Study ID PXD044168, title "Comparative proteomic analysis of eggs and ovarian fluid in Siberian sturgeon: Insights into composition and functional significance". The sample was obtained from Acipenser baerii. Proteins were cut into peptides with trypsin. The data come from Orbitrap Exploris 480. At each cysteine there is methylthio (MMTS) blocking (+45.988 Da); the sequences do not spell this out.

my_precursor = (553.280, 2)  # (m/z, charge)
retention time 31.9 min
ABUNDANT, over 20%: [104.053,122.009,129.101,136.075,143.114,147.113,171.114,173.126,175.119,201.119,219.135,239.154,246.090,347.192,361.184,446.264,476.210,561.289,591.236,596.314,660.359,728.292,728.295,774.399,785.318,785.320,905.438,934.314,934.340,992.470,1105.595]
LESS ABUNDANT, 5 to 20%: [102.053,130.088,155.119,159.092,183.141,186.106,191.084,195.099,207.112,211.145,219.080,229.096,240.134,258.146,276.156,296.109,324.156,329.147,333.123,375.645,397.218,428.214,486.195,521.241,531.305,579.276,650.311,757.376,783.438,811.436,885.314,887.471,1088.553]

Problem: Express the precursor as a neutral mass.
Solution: That works out to 1104.545 Da: (m/z − 1.00728) × 2.

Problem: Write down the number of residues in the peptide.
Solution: A total of 10 residues.

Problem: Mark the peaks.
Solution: 147.113 y1, 276.156 y2, 347.192 y3, 446.264 y4, 561.289 y5, 660.359 y6, 774.399 y7, 905.438 y8, 992.470 y9, 129.101 y1-18, 130.088 y1-17, 258.146 y2-18, 757.376 y7-17, 173.126 a2, 329.147 internal NVD, 333.123 internal SMN, 428.214 internal NVDV, 104.053 Imm-M

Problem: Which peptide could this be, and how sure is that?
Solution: LSMNVDVAEK (confidence 99%)

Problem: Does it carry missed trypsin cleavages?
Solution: No missed sites.

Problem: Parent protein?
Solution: Endoplasmin (EOD39_2125, A0A444U453, Acipenser ruthenus), residues 734 to 743.

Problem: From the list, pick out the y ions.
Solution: y1, y2, y3, y4, y5, y6, y7, y8 and y9.